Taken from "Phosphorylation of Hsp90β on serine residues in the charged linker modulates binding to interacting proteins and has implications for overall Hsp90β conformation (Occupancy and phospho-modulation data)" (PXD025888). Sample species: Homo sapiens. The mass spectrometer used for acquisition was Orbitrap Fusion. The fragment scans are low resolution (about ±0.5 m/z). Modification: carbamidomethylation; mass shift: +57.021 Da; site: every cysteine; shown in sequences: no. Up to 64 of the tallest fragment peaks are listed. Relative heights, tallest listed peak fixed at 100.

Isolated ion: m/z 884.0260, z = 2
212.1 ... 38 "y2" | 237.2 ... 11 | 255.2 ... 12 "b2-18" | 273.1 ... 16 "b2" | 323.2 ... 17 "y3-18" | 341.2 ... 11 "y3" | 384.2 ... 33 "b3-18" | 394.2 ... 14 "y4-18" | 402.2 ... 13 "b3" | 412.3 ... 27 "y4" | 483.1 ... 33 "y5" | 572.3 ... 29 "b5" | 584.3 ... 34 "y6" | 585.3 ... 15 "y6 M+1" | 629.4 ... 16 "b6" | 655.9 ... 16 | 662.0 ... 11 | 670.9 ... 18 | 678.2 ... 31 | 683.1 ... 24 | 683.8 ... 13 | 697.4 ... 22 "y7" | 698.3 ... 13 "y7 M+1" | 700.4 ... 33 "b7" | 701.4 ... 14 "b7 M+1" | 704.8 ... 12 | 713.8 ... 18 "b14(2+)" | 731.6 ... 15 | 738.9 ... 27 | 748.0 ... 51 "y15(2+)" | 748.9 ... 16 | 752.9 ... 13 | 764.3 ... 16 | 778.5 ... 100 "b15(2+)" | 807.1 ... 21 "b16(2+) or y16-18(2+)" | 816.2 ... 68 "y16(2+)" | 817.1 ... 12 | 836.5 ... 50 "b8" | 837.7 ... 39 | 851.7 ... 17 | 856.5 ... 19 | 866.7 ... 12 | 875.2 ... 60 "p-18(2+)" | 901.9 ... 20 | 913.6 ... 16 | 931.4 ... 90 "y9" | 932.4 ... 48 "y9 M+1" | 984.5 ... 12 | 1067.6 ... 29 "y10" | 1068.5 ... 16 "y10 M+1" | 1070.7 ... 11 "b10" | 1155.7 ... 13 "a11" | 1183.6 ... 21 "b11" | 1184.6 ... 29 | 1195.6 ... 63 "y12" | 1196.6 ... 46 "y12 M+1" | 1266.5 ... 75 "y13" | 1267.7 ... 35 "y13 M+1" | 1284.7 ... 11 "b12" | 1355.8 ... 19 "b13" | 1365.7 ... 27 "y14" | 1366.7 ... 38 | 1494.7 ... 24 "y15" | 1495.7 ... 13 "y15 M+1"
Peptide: K[Label:13C(6)15N(2)]K[Label:13C(6)15N(2)]EVAGAK[Label:13C(6)15N(2)]PHITAAEGK[Label:13C(6)15N(2)] [secure, 99%]
Mods: a heavy SILAC label on K1, a heavy SILAC label on K2, a heavy SILAC label on K8 and a heavy SILAC label on K17
Molecular formula: C52[13C]24H131N15[15N]8O23
Calculated monoisotopic mass: 1766.0356 Da
Explained intensity: 75%
Cleavages seen: 14 of 16
From protein: MICOS complex subunit MIC60 (IMMT, Q16891)
Taxon: Homo sapiens